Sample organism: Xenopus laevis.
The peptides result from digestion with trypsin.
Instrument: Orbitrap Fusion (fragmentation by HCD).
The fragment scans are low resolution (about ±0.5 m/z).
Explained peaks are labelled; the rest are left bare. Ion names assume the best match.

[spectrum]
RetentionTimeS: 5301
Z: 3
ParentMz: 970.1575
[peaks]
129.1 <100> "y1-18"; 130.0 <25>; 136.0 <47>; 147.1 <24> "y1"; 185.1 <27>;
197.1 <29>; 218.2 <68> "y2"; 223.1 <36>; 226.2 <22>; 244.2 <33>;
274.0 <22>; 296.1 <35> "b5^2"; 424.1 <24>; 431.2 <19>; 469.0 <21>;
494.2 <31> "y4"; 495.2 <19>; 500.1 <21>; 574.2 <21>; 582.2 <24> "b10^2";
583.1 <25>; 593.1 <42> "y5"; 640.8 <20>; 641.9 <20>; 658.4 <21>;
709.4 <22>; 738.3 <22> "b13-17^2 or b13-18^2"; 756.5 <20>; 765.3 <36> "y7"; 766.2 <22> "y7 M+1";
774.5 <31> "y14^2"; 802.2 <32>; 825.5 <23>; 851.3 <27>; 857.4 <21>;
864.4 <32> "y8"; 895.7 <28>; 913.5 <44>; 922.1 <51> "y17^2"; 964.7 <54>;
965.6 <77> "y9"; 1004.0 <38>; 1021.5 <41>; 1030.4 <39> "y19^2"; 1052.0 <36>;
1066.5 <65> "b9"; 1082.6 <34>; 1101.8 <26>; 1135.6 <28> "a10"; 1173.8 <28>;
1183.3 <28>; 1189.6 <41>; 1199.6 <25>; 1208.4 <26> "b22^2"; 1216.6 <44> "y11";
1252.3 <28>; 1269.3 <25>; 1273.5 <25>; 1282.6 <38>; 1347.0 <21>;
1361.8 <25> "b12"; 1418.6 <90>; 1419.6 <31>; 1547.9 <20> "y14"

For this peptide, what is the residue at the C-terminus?
Lysine (K)

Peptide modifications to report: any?
No.

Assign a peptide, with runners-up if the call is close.
#1 KFEQGFITDPVVMSLNHTVGDVFEAK (confidence 0.99)